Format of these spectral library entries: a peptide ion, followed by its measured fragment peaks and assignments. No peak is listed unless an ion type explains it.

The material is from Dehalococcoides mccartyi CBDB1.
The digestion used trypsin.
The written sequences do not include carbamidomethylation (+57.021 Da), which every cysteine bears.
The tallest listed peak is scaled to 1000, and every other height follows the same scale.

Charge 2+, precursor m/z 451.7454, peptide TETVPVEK
129.102 33 (y1-H2O),
147.113 44 (y1),
197.129 65 (internal-VP),
203.103 625 (a2),
213.087 27 (b2-H2O),
231.098 362 (b2),
258.145 65 (y2-H2O),
276.155 113 (y2),
314.135 80 (b3-H2O),
326.171 96 (internal-PVE),
332.145 74 (b3),
413.204 42 (b4-H2O),
442.739 102 (prec-H2O²⁺),
454.266 30 (y4-H2O),
472.277 1000 (y4),
571.346 141 (y5),
672.393 672 (y6),
783.428 69 (y7-H2O),
801.435 62 (y7)
Certainty: very high

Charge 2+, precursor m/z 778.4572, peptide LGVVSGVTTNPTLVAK
171.113 40 (b2),
218.150 91 (y2),
256.166 34 (internal-GVV),
270.181 406 (b3),
317.218 90 (y3),
341.255 163 (a4),
343.199 56 (internal-GVVS),
369.250 91 (b4),
428.285 42 (a5),
456.283 71 (b5),
485.307 34 (a6),
495.294 55 (b6-H2O),
513.304 131 (b6),
584.377 41 (a7),
612.373 38 (b7),
628.404 172 (y6),
643.871 48 (y13²⁺),
713.423 38 (b8),
742.445 95 (y7),
843.495 209 (y8),
944.543 663 (y9),
1043.610 127 (y10),
1100.635 533 (y11),
1169.658 68 (y12-H2O),
1187.665 1000 (y12),
1286.736 232 (y13)
Certainty: very high

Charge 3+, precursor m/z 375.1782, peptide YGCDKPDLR
136.076 1000 (imm(Y)),
175.119 114 (y1),
288.203 866 (y2),
452.221 82 (y7²⁺),
480.734 183 (y8²⁺),
500.283 386 (y4),
628.379 108 (y5),
743.407 156 (y6)
Certainty: very high